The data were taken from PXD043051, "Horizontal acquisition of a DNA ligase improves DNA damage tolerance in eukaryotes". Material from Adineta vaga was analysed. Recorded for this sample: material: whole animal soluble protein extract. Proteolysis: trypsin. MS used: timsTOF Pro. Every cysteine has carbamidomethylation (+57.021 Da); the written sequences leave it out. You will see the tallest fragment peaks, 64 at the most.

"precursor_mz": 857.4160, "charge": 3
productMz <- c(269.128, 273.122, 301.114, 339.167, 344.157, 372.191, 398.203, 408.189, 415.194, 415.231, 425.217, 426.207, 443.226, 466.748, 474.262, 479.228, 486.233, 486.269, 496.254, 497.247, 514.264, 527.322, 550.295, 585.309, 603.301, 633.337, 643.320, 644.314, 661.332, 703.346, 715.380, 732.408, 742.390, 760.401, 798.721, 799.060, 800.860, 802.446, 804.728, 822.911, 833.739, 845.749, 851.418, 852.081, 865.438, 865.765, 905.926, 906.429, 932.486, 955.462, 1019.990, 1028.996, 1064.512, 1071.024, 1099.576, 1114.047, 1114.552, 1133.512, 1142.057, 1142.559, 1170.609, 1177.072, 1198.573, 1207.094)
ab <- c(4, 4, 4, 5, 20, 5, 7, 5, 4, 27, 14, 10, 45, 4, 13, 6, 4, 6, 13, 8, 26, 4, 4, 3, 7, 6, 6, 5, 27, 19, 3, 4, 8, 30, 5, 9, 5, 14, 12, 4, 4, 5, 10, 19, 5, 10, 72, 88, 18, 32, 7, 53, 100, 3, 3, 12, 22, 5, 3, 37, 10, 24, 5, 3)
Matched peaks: 269.128 = b_3-H2O; 273.122 = internal SQG; 344.157 = b_4; 372.191 = internal SQGV; 415.231 = a_5; 425.217 = b_5-H2O; 443.226 = b_5; 474.262 = y_4; 486.269 = a_6; 496.254 = b_6-H2O; 514.264 = b_6; 603.301 = y_5; 633.337 = a_7; 643.320 = b_7-H2O; 661.332 = b_7; 732.408 = a_8; 742.390 = b_8-H2O; 760.401 = b_8; 800.860 = y_14^2; 804.728 = y_22^3; 833.739 = y_23^3; 851.418 = precursor-H2O^3; 905.926 = y_16^2; 906.429 = y_16^2 M+1; 955.462 = y_17^2; 1019.990 = y_18-H2O^2; 1028.996 = y_18^2; 1064.512 = y_19^2; 1114.047 = y_20^2; 1114.552 = y_20^2 M+1; 1133.512 = y_10; 1142.559 = y_21^2
Match: ASQGVAFVPISGWHGDNMIEPTEK
Chance of being right: 90%
Competing matches: nothing close
Molecular formula: C114H172N30O36S
Precursor mass error: -0.4 ppm
Bonds covered: 12 of 23
Precursor neutral mass: 2569.226 Da
Cleavage: one end was not made by the enzyme
Residues whose order the peaks leave open: P9-I10, S11-H14, G15-I19, P21-K24